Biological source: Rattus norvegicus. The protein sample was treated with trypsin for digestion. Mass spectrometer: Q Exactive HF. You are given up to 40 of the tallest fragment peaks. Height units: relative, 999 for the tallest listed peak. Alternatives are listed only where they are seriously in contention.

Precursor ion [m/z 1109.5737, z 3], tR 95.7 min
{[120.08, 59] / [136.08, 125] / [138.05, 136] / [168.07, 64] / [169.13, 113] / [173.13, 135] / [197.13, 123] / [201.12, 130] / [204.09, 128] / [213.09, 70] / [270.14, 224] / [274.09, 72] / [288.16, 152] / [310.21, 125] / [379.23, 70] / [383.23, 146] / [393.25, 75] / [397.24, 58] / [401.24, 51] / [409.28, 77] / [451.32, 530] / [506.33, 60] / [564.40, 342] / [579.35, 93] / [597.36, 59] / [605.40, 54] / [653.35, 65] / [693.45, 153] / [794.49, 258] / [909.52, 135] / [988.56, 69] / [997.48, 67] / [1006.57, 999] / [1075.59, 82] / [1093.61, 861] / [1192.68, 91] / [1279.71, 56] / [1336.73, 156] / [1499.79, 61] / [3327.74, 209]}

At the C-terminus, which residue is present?
Lysine, i.e. K.

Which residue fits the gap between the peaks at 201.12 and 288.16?
The step is 87.04; serine (S) has residue mass 87.03 and matches it.

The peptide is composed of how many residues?
29 residues long.

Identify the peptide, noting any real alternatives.
SISLPVPVLVEDTSSSSEYGSVSPDTELK[+304.2071]
ID confidence: 99%

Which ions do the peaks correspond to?
imm. Y: 136.08
internal PV-28: 169.13
a2: 173.13
internal PV: 197.13
b2: 201.12
internal PD: 213.09
b3-18: 270.14
b3: 288.16
internal LPV: 310.21
b4-18: 383.23
internal PVPV: 393.25
internal SLPV: 397.24
b4: 401.24
internal VPVL: 409.28
y1: 451.32
internal PVPVL: 506.33
y2: 564.40
b6-18: 579.35
b6: 597.36
internal PVPVLV: 605.40
internal PVLVED: 653.35
y3: 693.45
y4: 794.49
y5: 909.52
y6-18: 988.56
y6: 1006.57
y7-18: 1075.59
y7: 1093.61
y8: 1192.68
y9: 1279.71
y10: 1336.73
y11: 1499.79

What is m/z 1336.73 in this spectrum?
At m/z 1336.73: y10, corresponding to the last 10 residues (GSVSPDTELK), charge 1+.

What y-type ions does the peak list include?
y1, y2, y3, y4, y5, y6, y7, y8, y9, y10 and y11.